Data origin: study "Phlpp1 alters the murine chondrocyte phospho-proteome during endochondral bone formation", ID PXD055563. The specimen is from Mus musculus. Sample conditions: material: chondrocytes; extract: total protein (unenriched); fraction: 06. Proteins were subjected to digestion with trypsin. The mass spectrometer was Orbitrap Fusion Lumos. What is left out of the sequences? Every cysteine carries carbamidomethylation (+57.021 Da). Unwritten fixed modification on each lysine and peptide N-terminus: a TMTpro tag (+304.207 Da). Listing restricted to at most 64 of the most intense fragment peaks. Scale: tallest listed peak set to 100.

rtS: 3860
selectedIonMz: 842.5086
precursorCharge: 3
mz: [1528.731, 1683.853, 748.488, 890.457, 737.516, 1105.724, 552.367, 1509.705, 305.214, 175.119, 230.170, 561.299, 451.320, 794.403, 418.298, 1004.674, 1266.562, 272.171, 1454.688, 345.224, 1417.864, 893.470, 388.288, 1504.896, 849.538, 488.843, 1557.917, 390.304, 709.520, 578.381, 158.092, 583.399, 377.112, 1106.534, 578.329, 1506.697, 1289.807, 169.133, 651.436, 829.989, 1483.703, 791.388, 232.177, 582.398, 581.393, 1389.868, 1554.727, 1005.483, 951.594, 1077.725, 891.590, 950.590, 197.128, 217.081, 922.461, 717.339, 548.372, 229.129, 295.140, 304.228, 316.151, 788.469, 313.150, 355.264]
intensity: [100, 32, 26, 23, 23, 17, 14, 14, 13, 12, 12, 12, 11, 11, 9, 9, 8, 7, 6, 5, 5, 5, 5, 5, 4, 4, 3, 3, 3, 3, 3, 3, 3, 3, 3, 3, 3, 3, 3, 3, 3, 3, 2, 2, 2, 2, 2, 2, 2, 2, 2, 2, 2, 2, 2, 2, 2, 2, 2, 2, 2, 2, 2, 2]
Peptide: KPGLTPSQSATTPVTK (confidence 99%)
Calculated mass: 2524.5046 Da; Precursor mass error: -0.3 ppm; Protein match: CTTNBP2 N-terminal-like protein (Cttnbp2nl, Q99LJ0); Neutral mass: 2524.504 Da; Order taken from the database: P2-G3, P6-S7
Fragment assignments: 295.140 internal PSQ-H2O, 305.214 tag ion, 313.150 internal PSQ, 451.320 y1+, 552.367 y2+, 651.436 y3+, 709.520 a1+, 737.516 b1+, 748.488 y4+, 788.469 b10++, 829.989 b11-H2O++, 849.538 y5+, 891.590 b3+, 950.590 y6+, 951.594 y6+ M+1, 1004.674 b4+, 1077.725 a5+, 1105.724 b5+, 1289.807 b7+, 1389.868 a8+, 1417.864 b8+, 1504.896 b9+, 1557.917 b10-H2O+
Likely co-fragmented peptide: LCTDVTESEVAR [z=2] - 175.119 y1+, 345.224 y3+, 561.299 y5+, 578.329 b2+, 791.388 y7+, 794.403 b4+, 890.457 y8+, 893.470 b5+, 1005.483 y9+, 1106.534 y10+, 1266.562 y11+